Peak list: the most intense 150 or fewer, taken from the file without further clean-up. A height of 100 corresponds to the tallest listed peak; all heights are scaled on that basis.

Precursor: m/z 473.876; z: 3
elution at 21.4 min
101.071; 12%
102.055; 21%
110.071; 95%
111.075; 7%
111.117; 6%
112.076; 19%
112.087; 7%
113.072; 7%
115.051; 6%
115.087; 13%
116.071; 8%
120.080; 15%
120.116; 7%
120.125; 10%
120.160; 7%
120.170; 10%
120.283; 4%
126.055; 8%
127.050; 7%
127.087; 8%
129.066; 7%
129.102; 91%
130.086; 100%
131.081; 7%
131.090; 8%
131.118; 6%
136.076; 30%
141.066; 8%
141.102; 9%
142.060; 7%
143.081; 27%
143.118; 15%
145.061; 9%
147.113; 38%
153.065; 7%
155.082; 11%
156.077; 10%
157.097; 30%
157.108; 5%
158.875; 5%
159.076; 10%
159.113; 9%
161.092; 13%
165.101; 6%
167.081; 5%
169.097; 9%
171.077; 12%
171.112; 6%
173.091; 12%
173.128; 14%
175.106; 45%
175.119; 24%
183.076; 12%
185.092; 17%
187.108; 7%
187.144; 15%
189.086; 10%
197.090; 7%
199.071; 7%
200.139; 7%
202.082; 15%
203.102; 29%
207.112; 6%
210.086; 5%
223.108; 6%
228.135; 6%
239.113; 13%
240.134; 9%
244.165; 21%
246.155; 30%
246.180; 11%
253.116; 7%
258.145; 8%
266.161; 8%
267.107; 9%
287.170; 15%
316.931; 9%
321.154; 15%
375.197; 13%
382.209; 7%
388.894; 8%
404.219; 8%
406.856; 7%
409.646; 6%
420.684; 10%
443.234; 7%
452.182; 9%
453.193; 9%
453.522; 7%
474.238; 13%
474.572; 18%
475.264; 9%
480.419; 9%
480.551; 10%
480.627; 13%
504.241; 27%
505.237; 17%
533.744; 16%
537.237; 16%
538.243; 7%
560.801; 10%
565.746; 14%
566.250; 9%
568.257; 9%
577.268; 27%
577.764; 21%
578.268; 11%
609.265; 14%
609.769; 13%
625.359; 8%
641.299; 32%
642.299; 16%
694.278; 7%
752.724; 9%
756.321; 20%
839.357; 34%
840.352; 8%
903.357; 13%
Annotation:
* 175.119 = y1 +R
* 246.155 = y2 +A
* 375.197 = y3 +E
* 504.241 = y4 +E
* 641.299 = y5 +H
* 321.154 = y5^2
* 756.321 = y6 +D
* 903.357 = y7 +M(ox)
* 452.182 = y7^2
* 537.237 = y9^2 +GI
* 565.746 = y10^2 +G
* 609.265 = y11^2 +S
* 203.102 = b2 +TT
* 157.108 = y1-18
* 839.357 = y7-64
* 505.237 = y9-64^2
* 533.744 = y10-64^2
* 577.268 = y11-64^2
* 185.092 = b2-18
* 175.106 = a2
* 202.082 = internal-SGG
* 228.135 = internal-GGI
* 102.055 = imm. E
* 110.071 = imm. H
* 112.087 = imm. R-17
* 111.075 = imm. H isotope
* 566.250 = y10^2 isotope
* 577.764 = y11-64^2 isotope
* 578.268 = y11-64^2 2nd isotope
* 609.769 = y11^2 isotope
* 642.299 = y5 isotope
Assignment: TTSGGIM(ox)DHEEAR [99%]
Elemental formula: C55H90N18O24S; Monoisotopic mass: 1418.6096 Da; Cleavages seen: 10 of 12; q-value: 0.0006; Cleavage: one end was not made by the enzyme; Residues the ladder does not order: G5-I6

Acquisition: The sample was obtained from Drosophila melanogaster. Digestion: trypsin. Peptides were fragmented with HCD and the spectra were recorded on Q Exactive.